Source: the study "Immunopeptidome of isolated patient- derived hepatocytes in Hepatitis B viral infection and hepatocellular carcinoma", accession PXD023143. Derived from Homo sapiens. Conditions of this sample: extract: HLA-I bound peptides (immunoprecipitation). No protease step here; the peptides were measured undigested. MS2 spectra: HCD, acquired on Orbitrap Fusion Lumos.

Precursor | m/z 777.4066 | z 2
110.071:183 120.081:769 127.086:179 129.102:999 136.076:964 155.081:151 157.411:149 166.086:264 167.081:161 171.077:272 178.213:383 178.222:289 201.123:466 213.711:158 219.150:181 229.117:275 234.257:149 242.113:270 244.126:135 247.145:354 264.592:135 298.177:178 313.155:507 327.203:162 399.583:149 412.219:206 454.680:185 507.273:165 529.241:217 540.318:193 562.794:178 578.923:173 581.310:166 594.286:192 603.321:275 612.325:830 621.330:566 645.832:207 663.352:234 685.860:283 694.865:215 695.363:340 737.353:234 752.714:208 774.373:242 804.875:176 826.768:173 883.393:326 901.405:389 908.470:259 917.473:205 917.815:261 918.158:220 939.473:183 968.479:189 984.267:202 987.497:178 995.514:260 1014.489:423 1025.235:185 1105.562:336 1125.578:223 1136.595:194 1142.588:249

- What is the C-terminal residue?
  Phenylalanine, i.e. F.

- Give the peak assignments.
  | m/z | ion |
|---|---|
| 166.086 | y1+ |
| 313.155 | y2+ |
| 412.219 | y3+ |
| 540.318 | y4+ |
| 663.352 | y10++ |
| 229.117 | b2+ |
| 529.241 | b4+ |
| 901.405 | b7+ |
| 1014.489 | b8+ |
| 1142.588 | b9+ |
| 621.330 | b10++ |
| 694.865 | b11++ |
| 883.393 | b7-H2O+ |
| 562.794 | b9-H2O++ |
| 612.325 | b10-H2O++ |
| 685.860 | b11-H2O++ |
| 201.123 | a2+ |
| 219.150 | VF-CO internal |
| 247.145 | VF internal |
| 110.071 | immonium H |
| 120.081 | immonium F |
| 136.076 | immonium Y |
| 695.363 | b11++ isotope |

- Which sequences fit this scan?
  EVYHEKDIKVFF
Match confidence: 99%
Not ruled out: -

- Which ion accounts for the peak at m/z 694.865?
  The signal at m/z 694.865 corresponds to b11++, namely the first 11 residues (EVYHEKDIKVF), charge 2+.